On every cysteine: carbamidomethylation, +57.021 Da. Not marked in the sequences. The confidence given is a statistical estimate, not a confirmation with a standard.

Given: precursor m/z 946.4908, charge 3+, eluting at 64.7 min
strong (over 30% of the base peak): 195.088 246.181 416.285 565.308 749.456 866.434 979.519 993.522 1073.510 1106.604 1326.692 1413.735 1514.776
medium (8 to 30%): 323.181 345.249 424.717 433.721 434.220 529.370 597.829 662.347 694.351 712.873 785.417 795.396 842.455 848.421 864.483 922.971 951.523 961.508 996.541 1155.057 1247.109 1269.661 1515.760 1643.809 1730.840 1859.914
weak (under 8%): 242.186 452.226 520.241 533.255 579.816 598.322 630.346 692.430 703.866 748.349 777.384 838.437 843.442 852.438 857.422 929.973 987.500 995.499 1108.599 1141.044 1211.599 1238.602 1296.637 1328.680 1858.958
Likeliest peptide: HGKEIETAIKSETSGYLEDGYLAVVK, probability 99%
Modifications: none
Mass error: +0.4 ppm
Protein: Annexin (DPMN_098065, A0A9D4R6A9)
Residues: 226-251
Taxon: Dreissena polymorpha
Neutral mass: 2836.451 Da
Fragment annotation:
195.088	b2
242.186	int IK
246.181	y2
323.181	b3
345.249	y3
416.285	y4
424.717	b8-H2O^2+
433.721	b8^2+
434.220	b4-H2O
452.226	b4
529.370	y5
565.308	b5
597.829	b11^2+
662.347	b12^2+
692.430	y6
694.351	b6
703.866	b13-H2O^2+
712.873	b13^2+
749.456	y7
777.384	b7-H2O
795.396	b7
838.437	a8
848.421	b8-H2O
857.422	b16-H2O^2+
864.483	y8
866.434	b8
922.971	b17^2+
929.973	y17^2+
951.523	a9
961.508	b9-H2O
979.519	b9
987.500	b18^2+
993.522	y9
1073.510	b20^2+
1106.604	y10
1155.057	b21^2+
1211.599	b22^2+
1238.602	b23-NH3^2+
1247.109	b23^2+
1269.661	y11
1296.637	b24^2+
1326.692	y12
1413.735	y13
1514.776	y14
1643.809	y15
1730.840	y16
1858.958	y17

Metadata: Organism of origin: Dreissena polymorpha. Proteolytic enzyme: trypsin. Recorded on Q Exactive HF.